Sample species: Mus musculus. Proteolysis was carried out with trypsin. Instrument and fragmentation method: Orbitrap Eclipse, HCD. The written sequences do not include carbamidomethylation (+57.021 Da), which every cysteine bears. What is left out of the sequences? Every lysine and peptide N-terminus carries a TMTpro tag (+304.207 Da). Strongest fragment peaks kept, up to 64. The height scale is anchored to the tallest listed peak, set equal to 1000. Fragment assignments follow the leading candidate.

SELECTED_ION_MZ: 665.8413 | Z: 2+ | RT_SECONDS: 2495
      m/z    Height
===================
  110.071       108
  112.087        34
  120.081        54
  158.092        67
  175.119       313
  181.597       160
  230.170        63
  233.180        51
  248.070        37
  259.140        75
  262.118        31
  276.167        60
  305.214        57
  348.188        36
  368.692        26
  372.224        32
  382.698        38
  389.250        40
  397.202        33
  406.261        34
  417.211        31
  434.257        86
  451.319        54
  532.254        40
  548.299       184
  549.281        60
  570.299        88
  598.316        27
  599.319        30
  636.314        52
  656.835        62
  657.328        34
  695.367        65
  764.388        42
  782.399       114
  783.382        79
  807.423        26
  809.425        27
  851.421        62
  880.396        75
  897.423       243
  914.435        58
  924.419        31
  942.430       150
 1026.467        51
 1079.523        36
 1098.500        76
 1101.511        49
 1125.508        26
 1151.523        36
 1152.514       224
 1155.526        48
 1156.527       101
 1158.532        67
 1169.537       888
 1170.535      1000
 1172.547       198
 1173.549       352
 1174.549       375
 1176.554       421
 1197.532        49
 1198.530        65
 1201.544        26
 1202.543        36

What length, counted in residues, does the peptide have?
8 amino acid residues.

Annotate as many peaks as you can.
175.119 y1, 276.167 y2, 389.250 y3, 549.281 y4, 636.314 y5, 783.382 y6, 897.423 y7, 434.257 b1, 548.299 b2, 695.367 b3, 782.399 b4, 942.430 b5, 158.092 y1-NH3, 259.140 y2-NH3, 372.224 y3-NH3, 532.254 y4-NH3, 880.396 y7-NH3, 764.388 b4-H2O, 924.419 b5-H2O, 406.261 a1, 914.435 a5, 656.835 precursor-H2O++, 657.328 precursor-NH3++, 112.087 imm(R-NH3), 120.081 imm(F), 305.214 intact tag

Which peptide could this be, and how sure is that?
ENFSCLTR
How sure: very high